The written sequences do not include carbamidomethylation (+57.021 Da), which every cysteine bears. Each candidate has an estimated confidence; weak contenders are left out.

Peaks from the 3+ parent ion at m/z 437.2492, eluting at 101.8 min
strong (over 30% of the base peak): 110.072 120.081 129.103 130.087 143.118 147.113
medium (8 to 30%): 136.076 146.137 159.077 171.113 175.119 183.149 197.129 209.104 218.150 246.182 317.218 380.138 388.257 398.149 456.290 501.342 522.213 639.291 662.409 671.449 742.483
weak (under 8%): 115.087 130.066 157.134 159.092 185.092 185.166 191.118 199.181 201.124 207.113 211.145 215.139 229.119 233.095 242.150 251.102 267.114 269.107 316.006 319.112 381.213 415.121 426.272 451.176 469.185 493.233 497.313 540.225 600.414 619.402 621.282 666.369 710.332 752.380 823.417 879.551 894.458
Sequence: AVEMHAAVIAAVK (almost certain)
PTMs: none
Formula: C58H100N16O16S
Calculated monoisotopic mass: 1308.7224 Da
Bond coverage: 10 of 12
From protein: Zinc finger CCCH domain-containing protein 11A (ZC3H11A, O75152)
Position in protein: 672-684
Organism: Homo sapiens
Labelled peaks: y1 = 147.11; y2 = 246.18; y3 = 317.22; y4 = 388.26; y5 = 501.34; y6 = 600.41; y7 = 671.45; y8 = 742.48; y9 = 879.55; b2 = 171.11; b6 = 639.29; b7 = 710.33; y1-H2O = 129.10; y1-NH3 = 130.09; b6-H2O = 621.28; a2 = 143.12; VE-CO internal = 201.12; HA internal = 209.10; VE internal = 229.12; AAV internal = 242.15; MH internal = 269.11; EMH-H2O internal = 380.14; EMH internal = 398.15; EMHA internal = 469.19; immonium H = 110.07

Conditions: The sample was taken from Homo sapiens. The sample: strain: HEK293T; material: cells; method: Q Exactive, data-dependent MS/MS. Protease: trypsin. Fragmentation technique: HCD.